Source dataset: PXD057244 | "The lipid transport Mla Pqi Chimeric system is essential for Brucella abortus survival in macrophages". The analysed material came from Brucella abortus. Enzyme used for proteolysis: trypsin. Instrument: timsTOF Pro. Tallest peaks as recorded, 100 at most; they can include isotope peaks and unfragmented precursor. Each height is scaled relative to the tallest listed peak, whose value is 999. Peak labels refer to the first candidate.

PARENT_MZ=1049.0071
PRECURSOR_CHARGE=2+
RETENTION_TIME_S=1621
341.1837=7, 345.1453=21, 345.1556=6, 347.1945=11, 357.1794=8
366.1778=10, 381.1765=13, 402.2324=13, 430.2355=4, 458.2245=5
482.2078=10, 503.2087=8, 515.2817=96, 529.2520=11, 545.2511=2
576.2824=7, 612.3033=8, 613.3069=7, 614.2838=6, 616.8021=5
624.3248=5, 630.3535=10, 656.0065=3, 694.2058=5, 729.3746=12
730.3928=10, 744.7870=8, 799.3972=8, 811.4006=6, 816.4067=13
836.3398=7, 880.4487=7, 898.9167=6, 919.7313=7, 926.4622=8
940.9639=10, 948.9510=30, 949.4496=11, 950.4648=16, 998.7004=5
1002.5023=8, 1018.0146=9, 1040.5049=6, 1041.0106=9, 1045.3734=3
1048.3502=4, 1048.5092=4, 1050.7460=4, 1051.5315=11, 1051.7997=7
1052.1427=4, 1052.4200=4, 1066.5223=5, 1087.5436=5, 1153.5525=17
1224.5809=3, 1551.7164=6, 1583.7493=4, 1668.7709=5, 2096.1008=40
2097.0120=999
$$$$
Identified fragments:
2097.0120 precursor
515.2817 y5
948.9510 y20^2+
1153.5525 y11
816.4067 b9
402.2324 a5
729.3746 b8
347.1945 y3
949.4496 y20^2+ M+1
1041.0106 precursor-NH3^2+ M+1
926.4622 b11-H2O
612.3033 y6-H2O
341.1837 b4-H2O
880.4487 y8
1040.5049 precursor-NH3^2+
430.2355 b5
1224.5809 y12
545.2511 b6
ID: TVTGADLASGAGTDHLDPAEAK (confidence 90%)
PTMs: none; Formula: C87H141N25O35; Calculated monoisotopic mass: 2096.0022 Da; Error: -1.2 ppm; Backbone bonds with an ion: 10 of 21; From protein: Dihydrodipicolinate synthase family protein (BruAb1_2025, Q57AK8); Location: 110-131; Observed mass: 2096.000 Da; Residues whose order the peaks leave open: T1-V2, T3-A5, L7-A8, G12-D14, H15-D17, P18-A19, E20-K22